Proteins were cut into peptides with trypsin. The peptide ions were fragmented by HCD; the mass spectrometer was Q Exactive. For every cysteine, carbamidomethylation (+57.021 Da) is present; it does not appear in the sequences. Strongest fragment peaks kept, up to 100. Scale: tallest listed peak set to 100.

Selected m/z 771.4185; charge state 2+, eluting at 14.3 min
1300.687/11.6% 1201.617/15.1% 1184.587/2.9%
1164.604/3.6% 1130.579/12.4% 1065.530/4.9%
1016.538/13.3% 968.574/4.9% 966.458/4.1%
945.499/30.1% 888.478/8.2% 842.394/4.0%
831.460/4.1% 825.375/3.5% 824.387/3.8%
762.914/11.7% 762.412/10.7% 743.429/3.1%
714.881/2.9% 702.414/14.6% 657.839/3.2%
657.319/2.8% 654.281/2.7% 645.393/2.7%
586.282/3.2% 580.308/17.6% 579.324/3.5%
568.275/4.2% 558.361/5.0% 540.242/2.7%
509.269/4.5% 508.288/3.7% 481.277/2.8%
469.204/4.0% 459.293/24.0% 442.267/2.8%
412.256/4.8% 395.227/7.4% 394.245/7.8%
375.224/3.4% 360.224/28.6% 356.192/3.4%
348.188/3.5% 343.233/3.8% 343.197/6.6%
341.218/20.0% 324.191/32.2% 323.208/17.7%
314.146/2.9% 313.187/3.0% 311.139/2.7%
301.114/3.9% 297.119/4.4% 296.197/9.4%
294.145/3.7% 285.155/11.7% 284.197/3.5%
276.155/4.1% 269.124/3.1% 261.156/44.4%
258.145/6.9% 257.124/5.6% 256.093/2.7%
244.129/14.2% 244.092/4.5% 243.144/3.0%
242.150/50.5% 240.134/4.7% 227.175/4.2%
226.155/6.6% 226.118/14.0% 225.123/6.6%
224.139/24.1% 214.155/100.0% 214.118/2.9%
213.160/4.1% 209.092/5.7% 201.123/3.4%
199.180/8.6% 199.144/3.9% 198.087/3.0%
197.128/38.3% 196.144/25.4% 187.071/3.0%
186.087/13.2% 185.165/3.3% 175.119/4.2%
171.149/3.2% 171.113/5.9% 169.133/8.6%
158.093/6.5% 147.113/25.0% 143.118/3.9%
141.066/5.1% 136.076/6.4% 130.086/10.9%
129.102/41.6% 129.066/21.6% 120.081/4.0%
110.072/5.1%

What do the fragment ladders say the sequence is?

The precursor at m/z 771.4185, charge 2+, has a neutral mass of 1540.822 Da.

Series: y; read from: C-terminus; start: water plus a proton (19.018):
y1 147.113: +128.095 = K
y2 261.156: +114.043 = N
y3 360.224: +99.068 = V
y4 459.293: +99.069 = V
y5 558.361: +99.068 = V
y6 645.393: +87.032 = S
y7 702.414: +57.021 = G
y8 831.460: +129.046 = E
y9 888.478: +57.018 = G
y10 945.499: +57.021 = G
y11 1016.538: +71.039 = A
y12 1130.579: +114.041 = N
y13 1201.617: +71.038 = A
y14 1300.687: +99.070 = V
Between the last y ion and the whole peptide (MH+): 241.14 = possibly L/I + Q (order not shown)

The b series is read from the N-terminus and starts from a proton (1.007):
b2 242.150: +241.143 = possibly L/I + Q (order not shown)
b3 341.218: +99.068 = V
b4 412.256: +71.038 = A

Combined: [241.143 Da]VANAGGEGSVVVNK. These steps give only the mass of each gap.

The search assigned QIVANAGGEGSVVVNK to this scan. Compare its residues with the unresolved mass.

241.143 = QI (calculated 241.143)
The whole peptide comes to 1540.821 Da, against 1540.822 measured.

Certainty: very high
Annotated peaks: 147.113 [y1] | 261.156 [y2] | 360.224 [y3] | 459.293 [y4] | 558.361 [y5] | 645.393 [y6] | 702.414 [y7] | 831.460 [y8] | 888.478 [y9] | 945.499 [y10] | 1016.538 [y11] | 1130.579 [y12] | 1201.617 [y13] | 1300.687 [y14] | 242.150 [b2] | 341.218 [b3] | 412.256 [b4] | 129.102 [y1-H2O] | 130.086 [y1-NH3] | 243.144 [y2-H2O] | 244.129 [y2-NH3] | 343.197 [y3-NH3] | 442.267 [y4-NH3] | 1184.587 [y13-NH3] | 224.139 [b2-H2O] | 225.123 [b2-NH3] | 323.208 [b3-H2O] | 324.191 [b3-NH3] | 394.245 [b4-H2O] | 395.227 [b4-NH3] | 508.288 [b5-H2O] | 509.269 [b5-NH3] | 579.324 [b6-H2O] | 580.308 [b6-NH3] | 966.458 [b11-H2O] | 1065.530 [b12-H2O] | 1164.604 [b13-H2O] | 214.155 [a2] | 762.412 [precursor-H2O²⁺] | 129.066 [int. AG] | 143.118 [int. VA-CO] | 158.093 [int. AN-CO] | 171.113 [int. VA] | 171.149 [int. VV-CO] | 185.165 [int. IV-CO] | 186.087 [int. AN] | 187.071 [int. GE] | 199.144 [int. VV] | 213.160 [int. IV] | 214.118 [int. VN] | 244.092 [int. GGE] | 257.124 [int. ANA] | 284.197 [int. IVA] | 285.155 [int. VAN] | 301.114 [int. GGEG] | 313.187 [int. VVN] | 314.146 [int. ANAG] | 356.192 [int. VANA] | 762.914 [precursor-H2O²⁺ iso1]